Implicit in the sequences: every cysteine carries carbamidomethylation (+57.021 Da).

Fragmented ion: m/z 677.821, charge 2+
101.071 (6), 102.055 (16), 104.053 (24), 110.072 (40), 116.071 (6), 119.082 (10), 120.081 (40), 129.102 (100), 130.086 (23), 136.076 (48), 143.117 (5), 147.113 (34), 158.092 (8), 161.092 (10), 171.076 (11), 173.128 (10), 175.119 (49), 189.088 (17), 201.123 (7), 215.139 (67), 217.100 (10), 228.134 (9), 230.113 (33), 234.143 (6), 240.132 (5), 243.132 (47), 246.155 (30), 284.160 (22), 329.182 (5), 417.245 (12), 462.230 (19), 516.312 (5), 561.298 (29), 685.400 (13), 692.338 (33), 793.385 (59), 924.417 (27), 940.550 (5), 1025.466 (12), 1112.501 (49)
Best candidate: LESTMTMVSEAR
Match confidence: 99%
Mods: none
Elemental formula: C54H95N15O21S2
Calculated mass: 1353.6268 Da
Backbone bonds with an ion: 9 of 11
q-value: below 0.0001
Measured neutral mass: 1353.627 Da
Stretches of unproven order: L1-E2, S9-E10
Fragment assignments:
mz,ion
215.139,a2
793.385,y7
1112.501,y10
175.119,y1
243.132,b2
692.338,y6
246.155,y2
561.298,y5
924.417,y8
104.053,immonium M
462.230,y4
189.088,int. ST
102.055,immonium E
1025.466,y9
171.076,int. ST-H2O
161.092,int. ST-CO
158.092,y1-NH3

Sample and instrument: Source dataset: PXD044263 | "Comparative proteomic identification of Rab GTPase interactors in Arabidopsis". Origin (species): Arabidopsis thaliana. Conditions of this sample: strain: Col-0; material: roots; treatment: naphthyl acetic acid; dose: 5 µM; time: 3 days after treatment (17 days growth); medium: 0.3x Murashige and Skoog, 1% sucrose, liquid; extract: anti-GFP co-immunoprecipitation of crosslinked microsomes. Digest: trypsin. Acquisition instrument: Q Exactive.